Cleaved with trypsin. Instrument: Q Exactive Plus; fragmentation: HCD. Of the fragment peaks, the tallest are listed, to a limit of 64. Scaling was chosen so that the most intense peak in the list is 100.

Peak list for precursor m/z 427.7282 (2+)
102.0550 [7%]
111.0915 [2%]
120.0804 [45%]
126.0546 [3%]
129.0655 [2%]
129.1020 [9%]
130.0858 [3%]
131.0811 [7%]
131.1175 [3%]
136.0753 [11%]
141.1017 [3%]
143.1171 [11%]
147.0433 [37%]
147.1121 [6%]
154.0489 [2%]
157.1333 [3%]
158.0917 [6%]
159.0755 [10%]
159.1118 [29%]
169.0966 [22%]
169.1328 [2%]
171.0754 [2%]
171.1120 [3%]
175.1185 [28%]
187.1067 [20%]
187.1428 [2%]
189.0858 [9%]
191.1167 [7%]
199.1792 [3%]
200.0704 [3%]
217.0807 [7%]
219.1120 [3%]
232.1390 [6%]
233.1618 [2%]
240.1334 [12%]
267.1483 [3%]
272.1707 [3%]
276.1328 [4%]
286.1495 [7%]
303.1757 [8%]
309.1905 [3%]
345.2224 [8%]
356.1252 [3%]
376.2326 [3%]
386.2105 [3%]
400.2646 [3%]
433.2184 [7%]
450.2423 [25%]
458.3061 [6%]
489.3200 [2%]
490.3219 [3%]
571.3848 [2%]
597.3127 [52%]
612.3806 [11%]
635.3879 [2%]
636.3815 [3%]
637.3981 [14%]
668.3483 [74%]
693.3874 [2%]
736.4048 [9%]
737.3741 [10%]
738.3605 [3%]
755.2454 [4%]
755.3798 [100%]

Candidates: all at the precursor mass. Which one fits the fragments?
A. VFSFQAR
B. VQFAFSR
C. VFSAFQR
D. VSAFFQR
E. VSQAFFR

Final answer: D, VSAFFQR. Matched b and y ions: 2 for A, 2 for B, 4 for C, 7 for D and 5 for E.

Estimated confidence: 99%
Fragment matches: 120.0804 F immonium, 131.0811 int(SA-CO), 158.0917 y1-NH3, 159.0755 int(SA), 159.1118 a2, 169.0966 b2-H2O, 175.1185 y1, 187.1067 b2, 191.1167 int(AF-CO), 219.1120 int(AF), 240.1334 b3-H2O, 276.1328 int(FQ), 286.1495 y2-NH3, 303.1757 y2, 433.2184 y3-NH3, 450.2423 y3, 597.3127 y4, 668.3483 y5, 737.3741 y6-H2O, 738.3605 y6-NH3, 755.3798 y6